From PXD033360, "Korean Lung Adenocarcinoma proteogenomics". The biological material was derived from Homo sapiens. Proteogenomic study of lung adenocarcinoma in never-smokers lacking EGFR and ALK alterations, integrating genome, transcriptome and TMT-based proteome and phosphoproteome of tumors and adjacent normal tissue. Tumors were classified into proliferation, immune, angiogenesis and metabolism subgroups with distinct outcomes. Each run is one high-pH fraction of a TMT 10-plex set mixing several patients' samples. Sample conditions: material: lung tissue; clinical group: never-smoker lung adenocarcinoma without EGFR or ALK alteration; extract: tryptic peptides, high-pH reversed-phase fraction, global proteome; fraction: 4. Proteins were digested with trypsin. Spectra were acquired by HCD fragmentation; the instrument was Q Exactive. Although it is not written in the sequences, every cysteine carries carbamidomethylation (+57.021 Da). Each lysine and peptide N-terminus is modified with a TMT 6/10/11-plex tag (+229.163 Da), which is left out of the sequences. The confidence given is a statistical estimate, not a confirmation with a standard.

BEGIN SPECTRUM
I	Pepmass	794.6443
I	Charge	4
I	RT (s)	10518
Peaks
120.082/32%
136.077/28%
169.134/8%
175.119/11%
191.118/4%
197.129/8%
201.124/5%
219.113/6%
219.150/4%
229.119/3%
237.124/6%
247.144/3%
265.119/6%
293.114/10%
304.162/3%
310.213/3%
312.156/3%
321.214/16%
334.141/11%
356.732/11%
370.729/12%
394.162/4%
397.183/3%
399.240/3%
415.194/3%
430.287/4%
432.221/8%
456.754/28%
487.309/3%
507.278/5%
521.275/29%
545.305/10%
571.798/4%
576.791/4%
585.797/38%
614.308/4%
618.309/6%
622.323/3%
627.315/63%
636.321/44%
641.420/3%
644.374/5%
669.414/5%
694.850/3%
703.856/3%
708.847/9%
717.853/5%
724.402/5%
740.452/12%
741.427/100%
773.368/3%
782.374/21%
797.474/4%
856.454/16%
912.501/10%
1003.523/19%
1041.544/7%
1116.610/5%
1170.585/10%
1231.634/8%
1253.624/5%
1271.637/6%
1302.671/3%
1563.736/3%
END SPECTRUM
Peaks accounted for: 120.082: F immonium; 136.077: Y immonium; 175.119: y1; 304.162: y2; 310.213: int(PVI); 312.156: int(DPV); 334.141: int(FAD); 394.162: int(ETY); 415.194: y3-NH3; 430.287: b2; 432.221: y3; 487.309: b3; 545.305: y4; 644.374: y5; 669.414: b5-CH4SO; 724.402: y6-NH3; 740.452: b6-CH4SO; 741.427: y6; 797.474: b7-CH4SO; 856.454: y7; 912.501: b8-CH4SO; 1003.523: y8; 1041.544: b9-CH4SO; 1116.610: y9; 1170.585: b10-CH4SO; 1231.634: y10; 1271.637: b11-CH4SO; 1302.671: y11; 1563.736: b13-CH4SO
Matches:
* TVGM(ox)VAGDEETYEVFADLFDPVIQER, probability 90%
Modified residues: oxidation on M4; Error: +6.6 ppm; Intensity explained: 47%; Bond coverage: 13 of 25; Protein: Creatine kinase U-type, mitochondrial (CKMT1A, P12532); Location: 104-129